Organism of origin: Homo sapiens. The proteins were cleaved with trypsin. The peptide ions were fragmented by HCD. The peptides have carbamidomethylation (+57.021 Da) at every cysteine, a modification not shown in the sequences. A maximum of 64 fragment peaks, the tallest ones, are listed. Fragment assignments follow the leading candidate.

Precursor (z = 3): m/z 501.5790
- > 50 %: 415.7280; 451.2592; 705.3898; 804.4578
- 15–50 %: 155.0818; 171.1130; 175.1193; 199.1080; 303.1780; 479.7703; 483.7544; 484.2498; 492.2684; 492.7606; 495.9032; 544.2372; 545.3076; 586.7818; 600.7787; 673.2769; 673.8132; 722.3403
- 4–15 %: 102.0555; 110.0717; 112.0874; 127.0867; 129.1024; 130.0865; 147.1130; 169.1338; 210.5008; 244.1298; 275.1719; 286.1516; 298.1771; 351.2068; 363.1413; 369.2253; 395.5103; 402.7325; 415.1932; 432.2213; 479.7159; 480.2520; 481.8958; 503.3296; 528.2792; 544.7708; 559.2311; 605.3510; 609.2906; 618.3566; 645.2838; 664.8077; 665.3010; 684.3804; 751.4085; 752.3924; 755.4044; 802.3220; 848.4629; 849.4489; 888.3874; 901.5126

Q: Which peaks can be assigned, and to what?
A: y1 (175.12), y2 (303.18), y3 (432.22), y4 (545.31), y5²⁺ (351.21), y6²⁺ (415.73), y7²⁺ (480.25), y8²⁺ (544.77), y9²⁺ (609.29), y10²⁺ (673.81), b2 (286.15), b3 (415.19), b4 (544.24), b5 (673.28), b6 (802.32), b7²⁺ (479.72), b9²⁺ (600.78), b10²⁺ (664.81), y4-NH3 (528.28), y5-NH3 (684.38), y10-NH3²⁺ (665.30), a5 (645.28), parent-NH3³⁺ (495.90), imm(E) (102.06), imm(R-NH3) (112.09)

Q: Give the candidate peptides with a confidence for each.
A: REEEEERLEQR
Assignment confidence: very strong, 99%

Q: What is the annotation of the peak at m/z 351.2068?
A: The peak at m/z 351.2068 belongs to y5²⁺, i.e. the last 5 residues (RLEQR), charge 2+.

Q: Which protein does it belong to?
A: Trichohyalin (TCHH, Q07283), residues 661 to 671.

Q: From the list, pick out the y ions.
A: y1, y2, y3, y4, y5, y6, y7, y8, y9 and y10.

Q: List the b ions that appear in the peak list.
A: b2, b3, b4, b5, b6, b7, b9 and b10.